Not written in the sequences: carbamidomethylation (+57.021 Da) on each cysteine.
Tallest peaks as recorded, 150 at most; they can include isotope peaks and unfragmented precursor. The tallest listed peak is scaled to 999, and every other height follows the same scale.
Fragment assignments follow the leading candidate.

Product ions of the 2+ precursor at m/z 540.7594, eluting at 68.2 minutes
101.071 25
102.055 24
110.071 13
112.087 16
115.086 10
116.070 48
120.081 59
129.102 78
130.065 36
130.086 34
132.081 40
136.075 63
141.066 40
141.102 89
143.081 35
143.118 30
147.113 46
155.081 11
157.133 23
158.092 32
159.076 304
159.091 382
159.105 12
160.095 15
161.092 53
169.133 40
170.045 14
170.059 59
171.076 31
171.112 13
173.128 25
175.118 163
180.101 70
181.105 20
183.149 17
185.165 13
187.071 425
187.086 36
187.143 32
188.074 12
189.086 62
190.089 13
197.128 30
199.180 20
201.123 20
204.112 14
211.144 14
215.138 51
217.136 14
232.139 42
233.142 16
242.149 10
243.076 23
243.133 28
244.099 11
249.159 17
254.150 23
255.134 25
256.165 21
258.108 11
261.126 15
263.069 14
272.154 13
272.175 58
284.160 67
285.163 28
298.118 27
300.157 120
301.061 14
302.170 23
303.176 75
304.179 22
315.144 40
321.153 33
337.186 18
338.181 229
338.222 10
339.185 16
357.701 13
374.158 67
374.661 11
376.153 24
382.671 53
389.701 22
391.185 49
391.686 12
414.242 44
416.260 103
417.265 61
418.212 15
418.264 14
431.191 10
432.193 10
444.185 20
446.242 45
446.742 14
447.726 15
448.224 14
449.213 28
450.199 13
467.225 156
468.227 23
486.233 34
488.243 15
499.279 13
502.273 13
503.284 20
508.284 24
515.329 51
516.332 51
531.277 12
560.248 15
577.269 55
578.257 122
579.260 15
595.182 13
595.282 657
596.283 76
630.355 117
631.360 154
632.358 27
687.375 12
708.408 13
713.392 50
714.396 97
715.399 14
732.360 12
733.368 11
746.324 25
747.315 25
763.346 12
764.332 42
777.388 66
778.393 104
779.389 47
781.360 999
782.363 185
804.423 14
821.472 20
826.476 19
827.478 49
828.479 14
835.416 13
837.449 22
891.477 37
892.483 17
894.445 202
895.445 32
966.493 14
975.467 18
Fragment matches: 175.118 -> y1+, 338.181 -> y2+, 467.225 -> y3+, 595.282 -> y4+, 781.360 -> y5+, 391.185 -> y5++, 894.445 -> y6+, 447.726 -> y6++, 187.071 -> b2+, 300.157 -> b3+, 486.233 -> b4+, 158.092 -> y1-NH3+, 321.153 -> y2-NH3+, 449.213 -> y3-H2O+, 450.199 -> y3-NH3+, 577.269 -> y4-H2O+, 578.257 -> y4-NH3+, 763.346 -> y5-H2O+, 764.332 -> y5-NH3+, 382.671 -> y5-NH3++, 159.076 -> a2+, 258.108 -> QE internal, 315.144 -> WQ internal, 444.185 -> WQE internal, 101.071 -> Imm-Q, 102.055 -> Imm-E, 112.087 -> Imm-R-NH3, 136.075 -> Imm-Y, 159.091 -> Imm-W, 160.095 -> Imm-W 13C, 188.074 -> b2+ 13C, 339.185 -> y2+ 13C, 391.686 -> y5++ 13C, 448.224 -> y6++ 13C, 468.227 -> y3+ 13C, 579.260 -> y4-NH3+ 13C, 596.283 -> y4+ 13C, 782.363 -> y5+ 13C, 895.445 -> y6+ 13C
Rank 1: DALWQEYR, 99%
Theoretical neutral mass: 1079.5036 Da; Mass error: +0.6 ppm; Cleavages seen: 6 of 7; Neutral mass: 1079.504 Da; Order taken from the database: D1-A2

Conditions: The sample was sourced from Marchantia polymorpha. Experimental condition: run type: fraction series; material: thallus with rhizoids; pooled conditions: Tak-1, Tak-2, Mpfer-1, Mpmri-1; extract: strong cation exchange fractionation; fraction: SCX fraction 7. Protease: trypsin. Fragmentation: HCD; instrument: Q Exactive Plus.